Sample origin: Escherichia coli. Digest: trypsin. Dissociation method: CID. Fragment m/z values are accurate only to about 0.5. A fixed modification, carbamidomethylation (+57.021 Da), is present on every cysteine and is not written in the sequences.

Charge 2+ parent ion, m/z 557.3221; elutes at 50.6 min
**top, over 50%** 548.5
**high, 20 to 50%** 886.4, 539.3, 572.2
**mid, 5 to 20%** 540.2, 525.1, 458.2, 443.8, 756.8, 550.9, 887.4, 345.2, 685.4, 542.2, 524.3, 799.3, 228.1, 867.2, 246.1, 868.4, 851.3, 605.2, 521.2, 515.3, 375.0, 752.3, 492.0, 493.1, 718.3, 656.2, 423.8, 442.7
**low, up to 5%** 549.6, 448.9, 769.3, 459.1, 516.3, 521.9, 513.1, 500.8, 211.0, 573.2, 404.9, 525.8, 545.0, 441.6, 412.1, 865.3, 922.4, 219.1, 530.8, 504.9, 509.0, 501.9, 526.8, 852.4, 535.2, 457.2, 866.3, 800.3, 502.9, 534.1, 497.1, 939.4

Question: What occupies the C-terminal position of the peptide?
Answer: Arginine, R.

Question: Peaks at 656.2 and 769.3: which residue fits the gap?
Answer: Observed difference: 113.1. Matching residue: leucine or isoleucine (L/I). Residue mass: 113.1.

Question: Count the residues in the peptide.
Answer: Residue count: 10.

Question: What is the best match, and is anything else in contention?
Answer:
* LNSNLNLVAR (99%)

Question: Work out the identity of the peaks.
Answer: y2 246.1 | y3 345.2 | y4 458.2 | y5 572.2 | y6 685.4 | y7 799.3 | y8 886.4 | y8++ 443.8 | b2 228.1 | b5 542.2 | b6 656.2 | b7 769.3 | b9 939.4 | b2-NH3 211.0 | b4-NH3 412.1 | b5-H2O 524.3 | b5-NH3 525.1 | b7-NH3 752.3 | b8-NH3 851.3 | b9-NH3 922.4 | p-H2O++ 548.5 | y4 iso1 459.1 | y5 iso1 573.2 | y7 iso1 800.3 | b8-NH3 iso1 852.4 | y8 iso1 887.4

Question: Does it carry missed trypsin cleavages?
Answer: Count: 0.

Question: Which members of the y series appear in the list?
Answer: y2, y3, y4, y5, y6, y7 and y8.

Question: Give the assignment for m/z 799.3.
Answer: The peak at m/z 799.3 is y7: the last 7 residues (NLNLVAR), charge 1+.